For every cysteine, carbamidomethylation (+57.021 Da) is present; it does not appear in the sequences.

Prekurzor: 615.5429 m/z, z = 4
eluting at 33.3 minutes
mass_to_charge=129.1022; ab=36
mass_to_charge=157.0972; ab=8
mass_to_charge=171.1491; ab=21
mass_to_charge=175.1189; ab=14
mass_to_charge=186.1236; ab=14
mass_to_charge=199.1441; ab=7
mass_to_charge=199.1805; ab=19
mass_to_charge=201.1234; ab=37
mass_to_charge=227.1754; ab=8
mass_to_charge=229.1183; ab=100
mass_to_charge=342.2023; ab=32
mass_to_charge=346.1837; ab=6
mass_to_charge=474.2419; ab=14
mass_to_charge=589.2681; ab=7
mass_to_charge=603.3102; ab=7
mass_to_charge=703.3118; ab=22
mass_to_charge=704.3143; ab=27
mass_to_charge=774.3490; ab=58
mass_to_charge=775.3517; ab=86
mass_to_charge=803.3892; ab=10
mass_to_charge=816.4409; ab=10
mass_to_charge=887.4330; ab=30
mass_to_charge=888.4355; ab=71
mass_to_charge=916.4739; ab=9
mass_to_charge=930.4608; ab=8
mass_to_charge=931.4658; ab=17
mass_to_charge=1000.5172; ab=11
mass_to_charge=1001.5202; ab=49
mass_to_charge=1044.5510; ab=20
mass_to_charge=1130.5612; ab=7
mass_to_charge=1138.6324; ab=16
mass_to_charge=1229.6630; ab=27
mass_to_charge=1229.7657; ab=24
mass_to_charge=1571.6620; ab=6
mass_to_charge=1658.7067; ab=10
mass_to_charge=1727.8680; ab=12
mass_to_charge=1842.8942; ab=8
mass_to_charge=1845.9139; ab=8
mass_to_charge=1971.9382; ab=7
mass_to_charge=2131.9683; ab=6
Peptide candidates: {"VVECEDGSSDKDARPALETQPR": "90%"}
PTMs: only the fixed ones
Elemental formula: C99H163N31O40S
Mass error: +1.2 ppm
Source protein: Family with sequence similarity 169, member A (Fam169a, A0A8I6G2A6)
Species: Rattus norvegicus
Order taken from the database: G7-D12, A13-P21
Fragment matches:
| m/z | ion |
|---|---|
| 175.1189 | y1+ |
| 1138.6324 | y10+ |
| 1727.8680 | y16+ |
| 1842.8942 | y17+ |
| 1971.9382 | y18+ |
| 2131.9683 | y19+ |
| 199.1441 | b2+ |
| 171.1491 | a2+ |
Likely also present: VEIIANDQGNR/2 at m/z 614.82, with b2+ 229.1183, b3+ 342.2023, y3+ 346.1837, y4+ 474.2419, y5+ 589.2681, y6+ 703.3118, y7+ 774.3490, y8+ 887.4330, y9+ 1000.5172

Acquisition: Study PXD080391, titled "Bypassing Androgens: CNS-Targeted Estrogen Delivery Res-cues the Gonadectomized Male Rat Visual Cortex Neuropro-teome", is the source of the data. The sample derives from Rattus norvegicus. Conditions of this sample: strain: Brown Norway; material: visual cortex. Proteins were digested with trypsin. MS/MS acquired on Orbitrap Exploris 480.